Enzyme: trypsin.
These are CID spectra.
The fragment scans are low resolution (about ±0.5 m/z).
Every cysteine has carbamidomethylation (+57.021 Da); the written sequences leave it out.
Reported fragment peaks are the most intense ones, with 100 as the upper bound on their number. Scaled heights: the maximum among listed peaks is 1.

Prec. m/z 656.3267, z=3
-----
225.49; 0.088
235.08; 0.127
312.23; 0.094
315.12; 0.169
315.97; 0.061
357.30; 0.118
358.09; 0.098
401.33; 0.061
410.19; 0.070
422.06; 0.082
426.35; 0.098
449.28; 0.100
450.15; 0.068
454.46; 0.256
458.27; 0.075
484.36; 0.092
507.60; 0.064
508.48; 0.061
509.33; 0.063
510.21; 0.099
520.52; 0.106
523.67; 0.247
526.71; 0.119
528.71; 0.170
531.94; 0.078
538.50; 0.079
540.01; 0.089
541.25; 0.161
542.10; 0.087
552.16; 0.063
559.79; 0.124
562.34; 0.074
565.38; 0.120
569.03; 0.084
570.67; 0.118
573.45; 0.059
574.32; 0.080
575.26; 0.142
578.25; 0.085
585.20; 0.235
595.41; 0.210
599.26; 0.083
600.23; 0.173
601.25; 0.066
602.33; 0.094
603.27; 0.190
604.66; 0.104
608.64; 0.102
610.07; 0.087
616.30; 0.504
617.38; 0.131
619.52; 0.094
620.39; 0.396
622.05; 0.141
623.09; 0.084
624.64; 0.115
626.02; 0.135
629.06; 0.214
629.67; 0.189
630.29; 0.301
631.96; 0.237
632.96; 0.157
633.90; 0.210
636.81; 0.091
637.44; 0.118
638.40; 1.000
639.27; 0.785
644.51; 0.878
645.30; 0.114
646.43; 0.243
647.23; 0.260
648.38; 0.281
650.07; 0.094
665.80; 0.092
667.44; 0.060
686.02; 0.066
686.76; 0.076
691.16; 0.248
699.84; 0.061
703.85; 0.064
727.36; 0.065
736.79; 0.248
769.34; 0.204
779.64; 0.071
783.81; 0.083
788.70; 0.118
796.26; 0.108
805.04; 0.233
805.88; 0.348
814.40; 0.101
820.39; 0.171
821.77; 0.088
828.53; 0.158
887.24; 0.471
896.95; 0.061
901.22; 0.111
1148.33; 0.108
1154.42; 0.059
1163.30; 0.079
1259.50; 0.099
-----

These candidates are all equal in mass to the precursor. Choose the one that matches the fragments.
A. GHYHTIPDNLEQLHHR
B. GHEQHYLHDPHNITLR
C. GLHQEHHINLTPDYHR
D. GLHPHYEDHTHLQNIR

Choose A, GHYHTIPDNLEQLHHR.

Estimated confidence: 0.99
Peak annotations: 312.23 = y2 +HR, 449.28 = y3 +H, 562.34 = y4 +L, 410.19 = y6^2 +EQ, 686.76 = y11^2, 736.79 = y12^2 +T, 805.88 = y13^2 +H, 887.24 = y14^2 +Y, 828.53 = b14^2, 896.95 = b15^2 +H, 578.25 = b5-18, 509.33 = b9-18^2, 630.29 = y10^2 or b11-18^2